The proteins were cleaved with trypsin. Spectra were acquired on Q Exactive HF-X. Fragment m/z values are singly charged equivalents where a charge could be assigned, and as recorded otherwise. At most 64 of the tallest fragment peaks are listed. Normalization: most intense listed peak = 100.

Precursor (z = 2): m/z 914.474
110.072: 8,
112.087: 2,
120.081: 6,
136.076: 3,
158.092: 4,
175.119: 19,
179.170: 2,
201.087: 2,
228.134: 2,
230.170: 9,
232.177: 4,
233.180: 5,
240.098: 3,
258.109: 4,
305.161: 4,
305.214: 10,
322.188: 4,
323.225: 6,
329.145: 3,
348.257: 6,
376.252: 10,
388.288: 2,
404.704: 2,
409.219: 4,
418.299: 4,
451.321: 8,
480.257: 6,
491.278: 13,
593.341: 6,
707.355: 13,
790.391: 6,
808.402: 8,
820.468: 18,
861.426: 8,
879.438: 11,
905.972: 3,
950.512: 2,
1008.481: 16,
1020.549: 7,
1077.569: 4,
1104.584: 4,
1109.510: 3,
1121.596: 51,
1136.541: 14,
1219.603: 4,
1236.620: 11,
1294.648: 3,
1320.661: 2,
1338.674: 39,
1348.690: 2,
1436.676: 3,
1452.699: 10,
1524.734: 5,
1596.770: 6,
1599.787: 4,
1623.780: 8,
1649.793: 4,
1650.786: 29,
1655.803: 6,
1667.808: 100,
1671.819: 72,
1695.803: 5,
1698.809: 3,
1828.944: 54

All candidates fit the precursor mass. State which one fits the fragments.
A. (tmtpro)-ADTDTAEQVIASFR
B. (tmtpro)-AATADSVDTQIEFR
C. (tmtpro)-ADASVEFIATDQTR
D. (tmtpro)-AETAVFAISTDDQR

The answer is A.

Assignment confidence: 99%
Marked peaks:
m/z 112.087: immonium R-NH3
m/z 120.081: immonium F
m/z 158.092: y1-NH3
m/z 175.119: y1
m/z 305.161: y2-NH3
m/z 305.214: tag ion
m/z 322.188: y2
m/z 329.145: int AEQ
m/z 348.257: a1
m/z 376.252: b1
m/z 409.219: y3
m/z 480.257: y4
m/z 491.278: b2
m/z 593.341: y5
m/z 707.355: b4
m/z 790.391: b5-H2O
m/z 808.402: b5
m/z 820.468: y7
m/z 861.426: b6-H2O
m/z 879.438: b6
m/z 1008.481: b7
m/z 1020.549: y9
m/z 1121.596: y10
m/z 1136.541: b8
m/z 1219.603: y11-NH3
m/z 1236.620: y11
m/z 1348.690: b10
m/z 1452.699: y13